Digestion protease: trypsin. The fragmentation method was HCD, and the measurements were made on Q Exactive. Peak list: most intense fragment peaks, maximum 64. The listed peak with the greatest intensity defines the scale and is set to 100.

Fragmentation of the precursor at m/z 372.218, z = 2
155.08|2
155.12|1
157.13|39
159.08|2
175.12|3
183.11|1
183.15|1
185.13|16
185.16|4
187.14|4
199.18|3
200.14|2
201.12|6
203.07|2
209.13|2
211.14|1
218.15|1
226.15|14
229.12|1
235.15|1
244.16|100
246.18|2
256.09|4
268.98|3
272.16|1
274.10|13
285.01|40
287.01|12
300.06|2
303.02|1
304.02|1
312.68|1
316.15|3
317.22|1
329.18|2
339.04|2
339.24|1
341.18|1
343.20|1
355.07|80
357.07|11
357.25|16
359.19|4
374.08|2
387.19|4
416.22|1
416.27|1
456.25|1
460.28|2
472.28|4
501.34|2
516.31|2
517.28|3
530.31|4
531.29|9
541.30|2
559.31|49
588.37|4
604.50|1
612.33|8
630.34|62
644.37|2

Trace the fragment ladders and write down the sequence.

The precursor's neutral mass is 742.421 Da, given m/z 372.218 and charge 2+.

y series (read from the C-terminus; start 19.018, water plus a proton):
y2 244.16: +225.14 = perhaps K + P (order unknown)
y3 357.25: +113.09 = L/I
y4 472.28: +115.03 = D
y5 559.31: +87.03 = S
y6 630.34: +71.03 = A
Taking the last y ion from MH+ leaves 113.09 = L/I

From the N-terminus, the b series, with one proton (1.007) as its origin:
b2 185.13: +184.12 = perhaps A + L/I (order unknown)
b3 272.16: +87.03 = S
b4 387.19: +115.03 = D
Final b -> MH+ less water: 338.23 = an unassigned stretch

Together the steps give LASDL{225.14}, with each open stretch written as its mass. I and L are not distinguished.

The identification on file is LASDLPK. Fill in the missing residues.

- PK: calculated 225.148, observed 225.14
Peptide mass: 742.423 Da (calculated).

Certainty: 99%
Interpreted peaks: a2 at 157.13; internal AS at 159.08; internal LP-CO at 183.15; b2 at 185.13; internal DL-CO at 201.12; internal SD at 203.07; internal LP at 211.14; y2-H2O at 226.15; internal DL at 229.12; y2 at 244.16; internal ASD-H2O at 256.09; b3 at 272.16; internal ASD at 274.10; internal SDL at 316.15; y3-H2O at 339.24; y3 at 357.25; a4 at 359.19; b4 at 387.19; y4 at 472.28; y5-H2O at 541.30; y5 at 559.31; y6-H2O at 612.33; y6 at 630.34